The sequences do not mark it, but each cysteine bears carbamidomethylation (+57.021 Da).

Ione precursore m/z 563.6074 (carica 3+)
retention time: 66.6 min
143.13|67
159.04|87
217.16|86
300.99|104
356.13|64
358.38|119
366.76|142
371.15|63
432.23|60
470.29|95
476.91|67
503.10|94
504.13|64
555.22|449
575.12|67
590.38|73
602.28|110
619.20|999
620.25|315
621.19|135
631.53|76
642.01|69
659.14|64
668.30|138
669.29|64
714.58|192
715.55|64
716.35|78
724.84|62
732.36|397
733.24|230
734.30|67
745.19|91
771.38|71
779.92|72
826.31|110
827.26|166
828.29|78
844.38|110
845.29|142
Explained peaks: a2 at 159.04 | b3 at 300.99 | y3 at 358.38 | y7++ at 366.76 | b4 at 432.23 | b11-H2O++ at 470.29 | b5 at 503.10 | b13-H2O++ at 555.22 | b6 at 602.28 | y6 at 619.20 | y6 isotope at 620.25 | b7 at 659.14 | b8 at 716.35 | y7 at 732.36 | y7 isotope at 733.24 | b10-H2O at 826.31 | b10 at 844.38 | y8 at 845.29
Leading candidate: DANMAVGGAGILGGM[+15.9949]NPK
Confidence: very high, 99%
Modified residues: oxidation on M15 | Calculated monoisotopic mass: 1687.8022 Da | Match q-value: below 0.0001 | Protein match: Glutaconyl-CoA decarboxylase subunit alpha (gcdA, D6GTN3) | Species: Filifactor alocis

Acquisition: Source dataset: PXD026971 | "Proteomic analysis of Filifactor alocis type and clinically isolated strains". Sample from Filifactor alocis. The study compares the whole proteomes of a Filifactor alocis reference strain and nine clinical oral isolates by label-free quantification, in triplicate cultures per strain. Strains carrying the RTX toxin gene ftxA are compared with strains lacking it. Experimental condition: material: cells; medium: fastidious anaerobe agar; time: 3 days; extract: tryptic digest (PreOmics iST). Digestion was done with trypsin. Which instrument and fragmentation? Orbitrap Fusion and HCD. Low-resolution MS/MS; allow 0.5 m/z on fragment masses.